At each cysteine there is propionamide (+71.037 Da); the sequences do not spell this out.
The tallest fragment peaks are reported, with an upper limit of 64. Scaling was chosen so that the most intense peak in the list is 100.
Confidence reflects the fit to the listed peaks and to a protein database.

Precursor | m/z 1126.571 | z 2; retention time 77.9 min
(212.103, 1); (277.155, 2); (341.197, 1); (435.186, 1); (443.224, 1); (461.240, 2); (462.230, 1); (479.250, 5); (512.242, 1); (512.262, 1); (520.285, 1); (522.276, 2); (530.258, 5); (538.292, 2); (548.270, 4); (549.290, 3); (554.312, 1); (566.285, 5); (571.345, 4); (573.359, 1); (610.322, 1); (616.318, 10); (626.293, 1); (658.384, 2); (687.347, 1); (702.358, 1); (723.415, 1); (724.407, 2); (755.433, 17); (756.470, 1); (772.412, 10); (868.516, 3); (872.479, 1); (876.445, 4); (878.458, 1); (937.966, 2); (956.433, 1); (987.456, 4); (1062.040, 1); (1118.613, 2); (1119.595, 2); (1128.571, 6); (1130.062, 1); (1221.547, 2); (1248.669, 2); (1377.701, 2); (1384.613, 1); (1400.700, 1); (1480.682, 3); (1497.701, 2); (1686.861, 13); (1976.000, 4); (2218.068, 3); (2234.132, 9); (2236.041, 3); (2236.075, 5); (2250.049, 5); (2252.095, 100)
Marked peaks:
y5	571.345
y6	658.384
y7	755.433
y8	868.516
y10	1118.613
y15	1686.861
y17++	937.966
y18	1976.000
b2	277.155
b4	479.250
b5	566.285
b8	876.445
b11	1221.547
b12	1384.613
b13	1497.701
y5-NH3	554.312
y16-H2O++	878.458
b4-H2O	461.240
b5-H2O	548.270
b13-NH3	1480.682
a5	538.292
Shortlist:
#1 LYTTSPNVEESYLPSPDVLK	confident, 99%
Elemental formula: C102H158N22O35 | Calculated monoisotopic mass: 2251.1260 Da | Backbone bonds with an ion: 11 of 19 | Neutral mass: 2251.127 Da

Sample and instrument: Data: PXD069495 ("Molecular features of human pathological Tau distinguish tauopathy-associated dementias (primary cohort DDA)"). Biological source: Homo sapiens. The sample: material: cerebral cortex; clinical group: Alzheimer disease; extract: sarkosyl-insoluble fraction. Protein digestion was performed with trypsin. MS instrument: timsTOF Pro.